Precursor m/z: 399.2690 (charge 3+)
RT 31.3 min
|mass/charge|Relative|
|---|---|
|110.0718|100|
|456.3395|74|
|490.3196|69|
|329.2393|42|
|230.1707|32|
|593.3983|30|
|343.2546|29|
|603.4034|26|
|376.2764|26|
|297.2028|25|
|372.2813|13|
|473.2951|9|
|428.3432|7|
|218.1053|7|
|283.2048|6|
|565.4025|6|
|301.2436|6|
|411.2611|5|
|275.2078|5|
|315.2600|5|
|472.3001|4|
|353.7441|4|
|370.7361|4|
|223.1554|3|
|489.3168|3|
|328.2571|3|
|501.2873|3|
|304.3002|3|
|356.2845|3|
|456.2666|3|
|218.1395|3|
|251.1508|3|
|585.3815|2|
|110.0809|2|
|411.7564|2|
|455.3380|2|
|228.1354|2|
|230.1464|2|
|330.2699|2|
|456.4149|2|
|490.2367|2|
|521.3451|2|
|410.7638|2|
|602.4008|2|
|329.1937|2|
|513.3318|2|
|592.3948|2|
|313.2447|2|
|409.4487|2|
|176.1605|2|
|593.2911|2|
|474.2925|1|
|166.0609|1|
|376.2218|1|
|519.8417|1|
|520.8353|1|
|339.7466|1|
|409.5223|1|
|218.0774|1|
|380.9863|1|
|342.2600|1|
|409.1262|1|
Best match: [TMT6plex]-LLGAVHK[TMT6plex] (prob. 0.75)
Precursor neutral mass: 1194.785 Da
Peak assignments: {"Imm-H": 110.0718, "int(GAV)": 228.1354, "tag ion": 230.1707, "a1": 315.2600, "b1": 343.2546, "y5^2+": 370.7361, "y1": 376.2764, "b6^2+": 410.7638, "a2": 428.3432, "b2": 456.3395, "y2": 513.3318}

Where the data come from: Sample species: Rattus norvegicus. The sample: material: adenohypophysis; multiplexed conditions: negative control and GnRH (gonadorelin) treated. Proteins were subjected to digestion with trypsin. MS/MS on Q Exactive HF, fragmentation by HCD.